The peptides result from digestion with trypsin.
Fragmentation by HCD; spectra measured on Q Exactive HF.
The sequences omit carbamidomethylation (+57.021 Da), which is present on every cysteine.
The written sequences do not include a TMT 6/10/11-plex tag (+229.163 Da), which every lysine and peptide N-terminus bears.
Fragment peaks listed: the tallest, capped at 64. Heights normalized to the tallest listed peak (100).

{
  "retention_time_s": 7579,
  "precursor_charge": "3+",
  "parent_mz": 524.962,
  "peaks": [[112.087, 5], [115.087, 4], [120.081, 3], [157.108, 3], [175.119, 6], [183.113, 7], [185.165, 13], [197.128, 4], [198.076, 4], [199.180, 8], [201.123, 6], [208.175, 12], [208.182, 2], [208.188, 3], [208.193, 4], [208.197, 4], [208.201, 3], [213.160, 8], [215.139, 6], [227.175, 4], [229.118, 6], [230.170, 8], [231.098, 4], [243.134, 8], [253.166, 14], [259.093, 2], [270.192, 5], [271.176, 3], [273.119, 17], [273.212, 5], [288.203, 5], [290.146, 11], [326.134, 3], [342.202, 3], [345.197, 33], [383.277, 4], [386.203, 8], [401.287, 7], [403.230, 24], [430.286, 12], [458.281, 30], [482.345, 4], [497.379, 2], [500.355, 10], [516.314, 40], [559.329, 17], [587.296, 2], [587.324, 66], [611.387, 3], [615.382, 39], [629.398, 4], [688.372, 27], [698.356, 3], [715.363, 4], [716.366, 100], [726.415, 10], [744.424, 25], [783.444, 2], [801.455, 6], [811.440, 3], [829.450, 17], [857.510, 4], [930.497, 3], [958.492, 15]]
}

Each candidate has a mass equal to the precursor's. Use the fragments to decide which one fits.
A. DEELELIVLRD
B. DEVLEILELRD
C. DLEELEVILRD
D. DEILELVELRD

Chosen: C (DLEELEVILRD).

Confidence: 99%
Fragment assignments:
112.087 → Imm-R-NH3
185.165 → internal VI-CO
199.180 → internal IL-CO
201.123 → internal EV-CO
213.160 → internal VI
215.139 → internal LE-CO
227.175 → internal IL
229.118 → internal EV
230.170 → whole tag
231.098 → internal EE-CO
243.134 → internal LE
259.093 → internal EE
270.192 → internal LR
273.119 → y2-NH3
290.146 → y2
342.202 → internal LEV
345.197 → b1
383.277 → internal ILR
386.203 → y3-NH3
403.230 → y3
430.286 → a2
458.281 → b2
482.345 → internal VILR
516.314 → y4
559.329 → a3
587.324 → b3
615.382 → y5
688.372 → a4
698.356 → b4-H2O
716.366 → b4
726.415 → y6-H2O
744.424 → y6
801.455 → a5
811.440 → b5-H2O
829.450 → b5
857.510 → y7
930.497 → a6
958.492 → b6